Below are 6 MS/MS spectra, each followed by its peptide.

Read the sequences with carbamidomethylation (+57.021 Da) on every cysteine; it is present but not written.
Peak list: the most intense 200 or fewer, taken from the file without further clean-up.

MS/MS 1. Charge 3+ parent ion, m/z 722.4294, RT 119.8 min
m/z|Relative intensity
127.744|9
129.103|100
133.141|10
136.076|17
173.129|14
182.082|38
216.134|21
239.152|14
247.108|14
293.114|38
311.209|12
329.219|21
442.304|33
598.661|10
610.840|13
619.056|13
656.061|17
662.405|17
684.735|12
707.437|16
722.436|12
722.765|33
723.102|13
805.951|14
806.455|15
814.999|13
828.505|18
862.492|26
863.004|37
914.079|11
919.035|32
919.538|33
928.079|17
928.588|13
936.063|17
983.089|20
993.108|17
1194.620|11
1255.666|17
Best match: LSKIIQKVFASRKELLEY
Conf.: 90%
PTMs: none; Formula: C101H169N25O27; Matched intensity: 50%; Backbone bonds with an ion: 9 of 17
Identified fragments: 136.08: Y immonium, 173.13: a2, 182.08: y1, 216.13: int SK, 293.11: y2-H2O, 311.21: b3-H2O, 329.22: b3, 442.30: b4, 684.74: y17+++, 805.95: y13++, 806.46: y13++ isotope, 815.00: b14++, 862.49: y14++, 919.04: y15++, 919.54: y15++ isotope, 928.08: b16++, 928.59: b16++ isotope, 983.09: y16++, 1255.67: y10

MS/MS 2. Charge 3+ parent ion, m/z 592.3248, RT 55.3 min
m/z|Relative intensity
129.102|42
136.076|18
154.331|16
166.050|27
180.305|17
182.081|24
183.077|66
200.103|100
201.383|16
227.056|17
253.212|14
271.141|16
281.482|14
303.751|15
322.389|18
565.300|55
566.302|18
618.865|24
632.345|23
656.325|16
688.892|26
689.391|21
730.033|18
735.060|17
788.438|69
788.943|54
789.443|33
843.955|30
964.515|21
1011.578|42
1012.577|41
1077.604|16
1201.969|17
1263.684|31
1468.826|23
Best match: AQAQLWLKRDPKASY
Conf.: 99%
PTMs: none; Formula: C81H127N23O22; Matched intensity: 61%; Backbone bonds with an ion: 8 of 14
Identified fragments: 136.08: Y immonium, 182.08: y1, 183.08: b2-NH3, 200.10: b2, 271.14: b3, 565.30: y5, 566.30: y5 isotope, 632.35: y10++, 688.89: y11++, 689.39: y11++ isotope, 788.44: y13++, 788.94: y13++ isotope, 789.44: y13++ 2nd isotope, 843.96: y14-NH3++, 964.52: y8, 1077.60: y9, 1263.68: y10

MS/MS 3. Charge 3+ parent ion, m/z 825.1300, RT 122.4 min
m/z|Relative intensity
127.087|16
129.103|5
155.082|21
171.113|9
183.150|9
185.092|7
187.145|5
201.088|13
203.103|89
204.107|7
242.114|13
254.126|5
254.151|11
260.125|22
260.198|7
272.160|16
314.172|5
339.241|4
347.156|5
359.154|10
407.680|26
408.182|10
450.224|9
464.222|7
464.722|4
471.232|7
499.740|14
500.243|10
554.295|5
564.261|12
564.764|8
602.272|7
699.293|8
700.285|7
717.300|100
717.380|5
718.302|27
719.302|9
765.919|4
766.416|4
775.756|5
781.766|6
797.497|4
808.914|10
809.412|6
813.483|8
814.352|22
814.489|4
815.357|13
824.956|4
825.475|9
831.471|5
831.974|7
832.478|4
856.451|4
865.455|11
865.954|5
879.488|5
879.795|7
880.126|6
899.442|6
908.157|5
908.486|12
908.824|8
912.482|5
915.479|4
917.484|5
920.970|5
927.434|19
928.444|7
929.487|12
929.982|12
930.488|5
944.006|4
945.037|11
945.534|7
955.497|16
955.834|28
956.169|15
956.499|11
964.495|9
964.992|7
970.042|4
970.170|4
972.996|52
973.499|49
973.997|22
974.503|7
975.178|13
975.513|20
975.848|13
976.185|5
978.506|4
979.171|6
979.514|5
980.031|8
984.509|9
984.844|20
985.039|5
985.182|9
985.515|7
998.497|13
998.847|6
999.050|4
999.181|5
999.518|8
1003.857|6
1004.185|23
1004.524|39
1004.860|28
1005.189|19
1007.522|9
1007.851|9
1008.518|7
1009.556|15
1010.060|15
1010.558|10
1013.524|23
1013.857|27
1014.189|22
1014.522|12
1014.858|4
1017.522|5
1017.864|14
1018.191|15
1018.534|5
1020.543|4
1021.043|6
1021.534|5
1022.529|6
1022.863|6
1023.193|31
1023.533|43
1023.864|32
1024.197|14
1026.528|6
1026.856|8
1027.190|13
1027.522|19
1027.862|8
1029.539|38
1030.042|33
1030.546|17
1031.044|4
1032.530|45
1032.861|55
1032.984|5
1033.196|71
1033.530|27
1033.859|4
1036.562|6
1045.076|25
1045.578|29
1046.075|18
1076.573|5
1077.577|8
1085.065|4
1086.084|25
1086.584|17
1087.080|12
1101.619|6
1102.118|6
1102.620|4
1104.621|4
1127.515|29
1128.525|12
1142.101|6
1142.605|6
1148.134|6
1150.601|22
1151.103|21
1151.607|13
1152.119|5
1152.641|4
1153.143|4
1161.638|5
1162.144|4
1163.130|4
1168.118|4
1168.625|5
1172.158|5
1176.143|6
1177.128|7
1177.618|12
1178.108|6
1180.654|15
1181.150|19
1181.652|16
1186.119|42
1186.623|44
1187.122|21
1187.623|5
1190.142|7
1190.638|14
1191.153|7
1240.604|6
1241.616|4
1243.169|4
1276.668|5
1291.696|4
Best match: IGTLAENLLEALREHPDVNKKI
Conf.: 90%
PTMs: none; Formula: C109H185N31O34; Matched intensity: 11%; Backbone bonds with an ion: 10 of 21
Identified fragments: 171.11: b2, 254.15: b3-H2O, 260.20: y2, 272.16: b3, 765.92: y13-H2O++, 766.42: y13-NH3++, 813.48: y7, 814.49: y7 isotope, 831.47: y14++, 831.97: y14++ isotope, 832.48: y14++ 2nd isotope, 879.49: b16++, 945.04: y16++, 945.53: y16++ isotope, 1009.56: y17++, 1010.06: y17++ isotope, 1010.56: y17++ 2nd isotope, 1036.56: b10-H2O, 1045.08: y18++, 1045.58: y18++ isotope, 1046.08: y18++ 2nd isotope, 1101.62: y19++, 1102.12: y19++ isotope, 1102.62: y19++ 2nd isotope, 1163.13: b21-NH3++, 1180.65: y21++, 1181.15: y21++ isotope, 1181.65: y21++ 2nd isotope

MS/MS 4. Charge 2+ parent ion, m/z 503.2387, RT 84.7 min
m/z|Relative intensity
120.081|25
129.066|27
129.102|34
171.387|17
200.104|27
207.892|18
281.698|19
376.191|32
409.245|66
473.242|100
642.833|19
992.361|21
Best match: AGAEGFPPM[Oxidation]L
Conf.: 90%
PTMs: oxidation on M9; Formula: C45H68N10O14S; Matched intensity: 68%; Backbone bonds with an ion: 4 of 9
Identified fragments: 120.08: F immonium, 129.07: b2, 200.10: b3, 376.19: y3, 409.25: y4-CH4SO, 473.24: y4

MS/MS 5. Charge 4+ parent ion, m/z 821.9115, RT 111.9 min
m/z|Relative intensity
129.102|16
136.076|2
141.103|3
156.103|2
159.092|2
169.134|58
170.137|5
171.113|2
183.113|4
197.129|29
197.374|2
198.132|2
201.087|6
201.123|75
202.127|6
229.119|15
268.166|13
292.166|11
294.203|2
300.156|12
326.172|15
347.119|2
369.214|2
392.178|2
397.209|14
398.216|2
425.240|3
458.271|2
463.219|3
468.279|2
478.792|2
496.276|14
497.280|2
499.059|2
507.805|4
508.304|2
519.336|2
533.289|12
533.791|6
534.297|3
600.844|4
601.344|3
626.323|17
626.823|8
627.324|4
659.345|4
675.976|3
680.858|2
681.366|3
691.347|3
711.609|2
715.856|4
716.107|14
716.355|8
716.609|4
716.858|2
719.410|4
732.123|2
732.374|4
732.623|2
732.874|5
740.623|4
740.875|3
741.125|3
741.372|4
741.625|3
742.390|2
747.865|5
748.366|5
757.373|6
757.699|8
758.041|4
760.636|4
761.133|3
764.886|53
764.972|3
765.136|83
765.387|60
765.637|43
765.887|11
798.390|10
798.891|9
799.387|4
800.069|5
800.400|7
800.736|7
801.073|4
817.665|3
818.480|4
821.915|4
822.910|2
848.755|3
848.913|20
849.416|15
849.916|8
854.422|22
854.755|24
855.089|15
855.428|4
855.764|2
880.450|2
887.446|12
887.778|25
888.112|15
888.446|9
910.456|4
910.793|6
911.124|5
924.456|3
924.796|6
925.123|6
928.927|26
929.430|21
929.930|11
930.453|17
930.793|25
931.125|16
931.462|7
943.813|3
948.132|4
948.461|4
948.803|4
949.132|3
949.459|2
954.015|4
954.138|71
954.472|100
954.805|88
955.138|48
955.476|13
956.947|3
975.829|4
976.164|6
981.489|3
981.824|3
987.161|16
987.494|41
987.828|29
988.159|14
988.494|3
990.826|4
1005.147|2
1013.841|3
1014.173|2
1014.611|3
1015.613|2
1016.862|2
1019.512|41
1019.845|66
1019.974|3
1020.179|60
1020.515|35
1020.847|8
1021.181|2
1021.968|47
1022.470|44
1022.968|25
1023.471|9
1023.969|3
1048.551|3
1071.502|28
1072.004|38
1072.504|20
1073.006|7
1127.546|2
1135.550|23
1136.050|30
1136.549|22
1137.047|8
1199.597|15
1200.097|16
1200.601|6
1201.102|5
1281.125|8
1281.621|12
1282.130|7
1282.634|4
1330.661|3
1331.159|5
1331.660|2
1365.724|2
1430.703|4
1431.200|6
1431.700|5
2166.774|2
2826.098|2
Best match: DLPVAEVYKKVWCTTNEGEPMRIVYRM
Conf.: 99%
PTMs: only the fixed ones; Formula: C146H230N38O42S3; Matched intensity: 85%; Backbone bonds with an ion: 16 of 26
Identified fragments: 136.08: Y immonium, 159.09: W immonium, 169.13: int PV-CO, 170.14: int PV-CO isotope, 171.11: int VA, 197.13: int PV, 198.13: int PV isotope, 201.09: int AE, 201.12: a2, 202.13: a2 isotope, 229.12: b2, 268.17: int PVA, 292.17: int YK, 300.16: int VAE, 326.17: b3, 347.12: int WC, 397.21: int PVAE, 398.22: int PVAE isotope, 425.24: b4, 463.22: int AEVY, 468.28: a5, 496.28: b5, 497.28: b5 isotope, 533.29: y8++, 533.79: y8++ isotope, 534.30: y8++ 2nd isotope, 626.32: y10++, 626.82: y10++ isotope, 627.32: y10++ 2nd isotope, 659.35: int PVAEVY, 740.62: y24++++, 740.88: y24++++ isotope, 741.13: y24++++ 2nd isotope, 741.37: y24++++ 3rd isotope, 747.87: y12++, 748.37: y12++ isotope, 757.37: y18+++, 764.89: y25++++, 765.14: y25++++ isotope, 765.39: y25++++ 2nd isotope, 765.64: y25++++ 3rd isotope, 798.39: y13++, 798.89: y13++ isotope, 799.39: y13++ 2nd isotope, 800.07: y19+++, 800.40: y19+++ isotope, 800.74: y19+++ 2nd isotope, 801.07: y19+++ 3rd isotope, 821.92: parent++++, 848.91: y14++, 849.42: y14++ isotope, 849.92: y14++ 2nd isotope, 854.42: y20+++, 854.76: y20+++ isotope, 855.09: y20+++ 2nd isotope, 855.43: y20+++ 3rd isotope, 887.45: b8, 888.45: b8 isotope, 928.93: y15++, 929.43: y15++ isotope, 929.93: y15++ 2nd isotope, 930.45: y22+++, 930.79: y22+++ isotope, 931.13: y22+++ 2nd isotope, 931.46: y22+++ 3rd isotope, 954.14: y23+++, 954.47: y23+++ isotope, 954.81: y23+++ 2nd isotope, 955.14: y23+++ 3rd isotope, 987.16: y24+++, 987.49: y24+++ isotope, 987.83: y24+++ 2nd isotope, 988.16: y24+++ 3rd isotope, 1019.51: y25+++, 1019.85: y25+++ isotope, 1020.18: y25+++ 2nd isotope, 1020.52: y25+++ 3rd isotope, 1021.97: y16++, 1022.47: y16++ isotope, 1022.97: y16++ 2nd isotope, 1023.47: y16++ 3rd isotope, 1048.55: y8-NH3, 1071.50: y17++, 1072.00: y17++ isotope, 1072.50: y17++ 2nd isotope, 1073.01: y17++ 3rd isotope, 1135.55: y18++, 1136.05: y18++ isotope, 1136.55: y18++ 2nd isotope, 1137.05: y18++ 3rd isotope, 1199.60: y19++, 1200.10: y19++ isotope, 1200.60: y19++ 2nd isotope, 1201.10: y19++ 3rd isotope, 1281.13: y20++, 1281.62: y20++ isotope, 1282.13: y20++ 2nd isotope, 1282.63: y20++ 3rd isotope, 1330.66: y21++, 1331.16: y21++ isotope, 1331.66: y21++ 2nd isotope, 1430.70: y23++, 1431.20: y23++ isotope, 1431.70: y23++ 2nd isotope

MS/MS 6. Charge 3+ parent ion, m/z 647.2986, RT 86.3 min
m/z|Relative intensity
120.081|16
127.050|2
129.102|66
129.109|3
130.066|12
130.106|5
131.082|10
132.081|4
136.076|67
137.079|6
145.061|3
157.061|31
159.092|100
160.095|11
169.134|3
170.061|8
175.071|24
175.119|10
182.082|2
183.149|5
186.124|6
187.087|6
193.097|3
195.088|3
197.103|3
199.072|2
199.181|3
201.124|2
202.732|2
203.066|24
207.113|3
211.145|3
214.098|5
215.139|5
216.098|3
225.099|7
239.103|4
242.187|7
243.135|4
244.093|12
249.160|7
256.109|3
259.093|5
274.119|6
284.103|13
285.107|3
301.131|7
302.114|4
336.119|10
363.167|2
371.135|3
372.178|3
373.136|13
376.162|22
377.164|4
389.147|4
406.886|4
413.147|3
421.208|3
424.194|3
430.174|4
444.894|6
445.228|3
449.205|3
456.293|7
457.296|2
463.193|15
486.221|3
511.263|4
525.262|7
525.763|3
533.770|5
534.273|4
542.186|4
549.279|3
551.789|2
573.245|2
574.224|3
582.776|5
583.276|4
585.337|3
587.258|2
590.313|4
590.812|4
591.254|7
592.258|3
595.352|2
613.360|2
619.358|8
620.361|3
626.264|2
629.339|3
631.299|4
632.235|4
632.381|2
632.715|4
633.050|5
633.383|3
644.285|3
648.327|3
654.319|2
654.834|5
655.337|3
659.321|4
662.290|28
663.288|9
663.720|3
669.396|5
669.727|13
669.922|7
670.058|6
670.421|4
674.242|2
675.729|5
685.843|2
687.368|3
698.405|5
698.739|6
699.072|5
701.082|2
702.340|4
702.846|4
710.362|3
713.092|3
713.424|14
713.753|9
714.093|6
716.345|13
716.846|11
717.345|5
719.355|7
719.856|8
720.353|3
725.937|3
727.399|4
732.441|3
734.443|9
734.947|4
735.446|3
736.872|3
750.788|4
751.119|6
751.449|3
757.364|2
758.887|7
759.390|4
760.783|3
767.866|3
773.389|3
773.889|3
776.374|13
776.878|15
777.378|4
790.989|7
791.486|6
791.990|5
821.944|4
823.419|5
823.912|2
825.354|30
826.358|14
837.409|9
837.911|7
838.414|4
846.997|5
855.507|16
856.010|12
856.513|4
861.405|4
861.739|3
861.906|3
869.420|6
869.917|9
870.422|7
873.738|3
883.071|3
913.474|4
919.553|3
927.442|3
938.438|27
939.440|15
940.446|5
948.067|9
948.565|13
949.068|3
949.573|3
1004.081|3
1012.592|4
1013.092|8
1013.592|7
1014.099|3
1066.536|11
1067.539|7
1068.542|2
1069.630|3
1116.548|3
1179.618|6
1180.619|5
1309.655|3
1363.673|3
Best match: SDWNEELKLYAQSHGY
Conf.: 99%
PTMs: none; Formula: C87H122N22O29; Matched intensity: 48%; Backbone bonds with an ion: 14 of 15
Identified fragments: 136.08: Y immonium, 137.08: Y immonium isotope, 159.09: W immonium, 160.10: W immonium isotope, 175.07: a2, 182.08: y1, 195.09: int HG, 197.10: int SH-CO, 203.07: b2, 215.14: int EL-CO, 216.10: int QS, 225.10: int SH, 239.10: y2, 242.19: int LK, 243.14: int EL, 244.09: int NE, 259.09: int EE, 274.12: int DW-CO, 301.13: int WN, 302.11: int DW, 363.17: int YAQ, 371.14: b3-H2O, 372.18: int EEL, 373.14: int NEE, 376.16: y3, 377.16: y3 isotope, 389.15: b3, 424.19: int AQSH, 430.17: int WNE, 463.19: y4, 486.22: int NEEL, 525.26: y9-NH3++, 525.76: y9-NH3++ isotope, 533.77: y9++, 534.27: y9++ isotope, 573.25: y5-H2O, 574.22: y5-NH3, 590.31: y10++, 590.81: y10++ isotope, 591.25: y5, 592.26: y5 isotope, 632.24: b5, 644.29: y6-H2O, 654.83: y11++, 655.34: y11++ isotope, 662.29: y6, 663.29: y6 isotope, 719.36: y12++, 719.86: y12++ isotope, 720.35: y12++ 2nd isotope, 767.87: y13-NH3++, 776.37: y13++, 776.88: y13++ isotope, 777.38: y13++ 2nd isotope, 825.35: y7, 826.36: y7 isotope, 869.42: y14++, 869.92: y14++ isotope, 870.42: y14++ 2nd isotope, 938.44: y8, 939.44: y8 isotope, 940.45: y8 2nd isotope, 1066.54: y9, 1067.54: y9 isotope, 1068.54: y9 2nd isotope, 1179.62: y10, 1180.62: y10 isotope

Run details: The protein sample was treated with Asp-N for digestion. Peptides were fragmented with HCD and the spectra were recorded on Orbitrap Exploris 480.